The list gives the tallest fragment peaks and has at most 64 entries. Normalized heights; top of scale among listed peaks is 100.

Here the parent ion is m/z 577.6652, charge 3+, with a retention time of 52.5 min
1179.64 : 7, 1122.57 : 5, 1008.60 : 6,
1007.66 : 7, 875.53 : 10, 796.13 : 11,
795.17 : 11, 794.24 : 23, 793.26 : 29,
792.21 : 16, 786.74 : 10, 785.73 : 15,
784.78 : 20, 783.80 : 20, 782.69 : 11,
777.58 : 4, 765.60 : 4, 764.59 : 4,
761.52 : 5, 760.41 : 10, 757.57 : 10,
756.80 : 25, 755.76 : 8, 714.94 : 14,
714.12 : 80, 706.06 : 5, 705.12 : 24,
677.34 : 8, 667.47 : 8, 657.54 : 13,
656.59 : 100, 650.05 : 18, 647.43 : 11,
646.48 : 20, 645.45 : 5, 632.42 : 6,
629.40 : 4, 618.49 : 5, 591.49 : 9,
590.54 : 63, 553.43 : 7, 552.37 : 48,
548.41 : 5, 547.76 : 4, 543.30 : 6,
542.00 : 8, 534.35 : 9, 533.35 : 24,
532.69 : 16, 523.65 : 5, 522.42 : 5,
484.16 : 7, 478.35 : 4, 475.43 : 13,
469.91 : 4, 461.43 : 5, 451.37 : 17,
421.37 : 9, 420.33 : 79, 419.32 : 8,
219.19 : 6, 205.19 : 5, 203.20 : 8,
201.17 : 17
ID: [+304.2054]-DLLFRDDTK[+304.2054]
Reliability: almost certain
Could also be: -
PTMs: an iTRAQ 8-plex tag on the N-terminus and an iTRAQ 8-plex tag on K9; Elemental formula: C63[13C]14H127N19[15N]2O23; Precursor error: -5.0 ppm; Matched intensity: 44%; Cleavages seen: 8 of 8; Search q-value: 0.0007; Order not fixed by the main ion series: none
Fragment assignments:
420.33,b1
421.37,b1 iso1
451.37,y1
469.91,y5++
475.43,b5++
532.69,b6++
533.35,b2
534.35,b2 iso1
543.30,y6++
552.37,y2
553.43,y2 iso1
590.54,b7++
618.49,a3
646.48,b3
656.59,y8++
667.47,y3
1179.64,b7

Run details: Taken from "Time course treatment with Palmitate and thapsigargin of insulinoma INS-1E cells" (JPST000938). The origin of the sample is Rattus rattus. Sample details: material: INS-1E insulinoma cells; strain: INS-1E. enzyme=trypsin. Data were collected with CID fragmentation on LTQ Orbitrap Velos. MS2 resolution: low (0.5 m/z tolerance).